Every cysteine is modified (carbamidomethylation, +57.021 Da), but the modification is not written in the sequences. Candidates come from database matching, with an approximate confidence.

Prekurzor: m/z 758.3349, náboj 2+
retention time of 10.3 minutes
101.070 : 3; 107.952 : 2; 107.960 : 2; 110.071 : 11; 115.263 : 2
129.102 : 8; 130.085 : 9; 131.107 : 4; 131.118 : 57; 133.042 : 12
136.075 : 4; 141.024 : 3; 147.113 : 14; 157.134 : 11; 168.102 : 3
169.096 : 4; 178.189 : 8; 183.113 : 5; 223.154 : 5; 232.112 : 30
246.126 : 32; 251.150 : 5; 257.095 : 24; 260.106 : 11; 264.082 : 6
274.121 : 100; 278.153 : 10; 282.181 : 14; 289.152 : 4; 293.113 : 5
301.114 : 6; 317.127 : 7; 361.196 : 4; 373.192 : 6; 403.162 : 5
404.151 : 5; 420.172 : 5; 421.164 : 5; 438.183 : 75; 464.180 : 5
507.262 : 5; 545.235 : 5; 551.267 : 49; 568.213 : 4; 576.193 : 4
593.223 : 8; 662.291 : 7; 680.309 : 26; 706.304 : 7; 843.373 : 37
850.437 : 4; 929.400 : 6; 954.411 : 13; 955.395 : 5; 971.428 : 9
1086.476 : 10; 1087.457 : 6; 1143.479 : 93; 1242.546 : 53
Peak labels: 147.113 (y1 +K), 278.153 (y2 +M), 438.183 (y3 +C), 551.267 (y4 +I), 680.309 (y5 +E), 843.373 (y6 +Y), 971.428 (y7 +Q), 1143.479 (y9 +GD), 1242.546 (y10 +V), 274.121 (b2 +LC), 373.192 (b3 +V), 545.235 (b5 +GD), 129.102 (y1-H2O), 130.085 (y1-NH3), 420.172 (y3-H2O), 954.411 (y7-NH3), 246.126 (a2), 232.112 (CV-CO internal), 260.106 (CV internal), 293.113 (YE internal), 301.114 (GDQ internal), 317.127 (CVG internal), 403.162 (EIC internal), 464.180 (GDQY internal), 101.070 (Q immonium), 133.042 (C(cam) immonium), 136.075 (Y immonium)
Sequence: LCVGDQYEICMK
Reliability: 99%
PTMs: only the fixed ones
Calculated monoisotopic mass: 1514.6568 Da
Backbone bonds with an ion: 9 of 11
Observed mass: 1514.655 Da
Order not fixed by the main ion series: L1-C2, G4-D5

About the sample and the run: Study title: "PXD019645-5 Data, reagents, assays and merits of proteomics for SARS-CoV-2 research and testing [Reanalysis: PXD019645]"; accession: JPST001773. Digestion of the proteins employed trypsin. Instrument of acquisition: Orbitrap Fusion Lumos.